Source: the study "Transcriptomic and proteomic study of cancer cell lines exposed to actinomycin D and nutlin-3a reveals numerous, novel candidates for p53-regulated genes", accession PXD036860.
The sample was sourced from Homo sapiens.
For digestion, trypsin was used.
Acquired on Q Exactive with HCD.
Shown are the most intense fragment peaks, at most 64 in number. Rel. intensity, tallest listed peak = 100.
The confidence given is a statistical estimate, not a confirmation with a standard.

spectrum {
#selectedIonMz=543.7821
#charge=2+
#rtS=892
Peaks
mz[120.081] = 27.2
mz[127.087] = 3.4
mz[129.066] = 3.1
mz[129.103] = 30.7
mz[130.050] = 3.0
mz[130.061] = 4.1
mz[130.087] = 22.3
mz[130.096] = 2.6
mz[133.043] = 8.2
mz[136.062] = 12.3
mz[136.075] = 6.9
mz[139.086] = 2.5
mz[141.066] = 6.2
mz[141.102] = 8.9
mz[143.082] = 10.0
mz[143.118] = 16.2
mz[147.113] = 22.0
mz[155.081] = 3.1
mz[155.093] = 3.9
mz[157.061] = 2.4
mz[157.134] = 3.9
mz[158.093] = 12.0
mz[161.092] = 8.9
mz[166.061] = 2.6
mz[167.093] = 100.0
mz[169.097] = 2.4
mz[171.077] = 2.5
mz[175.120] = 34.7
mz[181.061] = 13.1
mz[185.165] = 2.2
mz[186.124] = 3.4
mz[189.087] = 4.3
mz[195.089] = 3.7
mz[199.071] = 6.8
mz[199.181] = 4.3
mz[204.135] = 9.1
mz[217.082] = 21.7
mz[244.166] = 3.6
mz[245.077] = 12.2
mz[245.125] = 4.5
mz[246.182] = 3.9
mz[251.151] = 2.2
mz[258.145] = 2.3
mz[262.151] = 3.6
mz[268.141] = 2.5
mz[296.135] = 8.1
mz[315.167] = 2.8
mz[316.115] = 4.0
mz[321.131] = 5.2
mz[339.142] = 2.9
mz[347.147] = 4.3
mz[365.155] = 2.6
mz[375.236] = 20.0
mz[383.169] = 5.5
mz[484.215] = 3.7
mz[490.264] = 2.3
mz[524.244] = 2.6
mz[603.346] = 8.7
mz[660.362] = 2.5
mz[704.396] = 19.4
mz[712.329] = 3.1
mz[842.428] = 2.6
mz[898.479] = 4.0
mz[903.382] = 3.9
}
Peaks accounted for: y1 at 175.120; y2 at 262.151; y3 at 375.236; y4 at 490.264; y5 at 603.346; y6 at 704.396; y7 at 898.479; b2 at 189.087; b3 at 383.169; b4 at 484.215; b6 at 712.329; y1-NH3 at 158.093; y2-NH3 at 245.125; b2-H2O at 171.077; b3-H2O at 365.155; a2 at 161.092; int H(cam)TLD at 524.244
Putative peptide: STH(cam)TLDLSR - 90%
Modified residues: carbamidomethylation on H3; Formula: C44H75N15O17; Backbone bonds with an ion: 7 of 8; Measured neutral mass: 1085.550 Da; Residues whose order the peaks leave open: S1-T2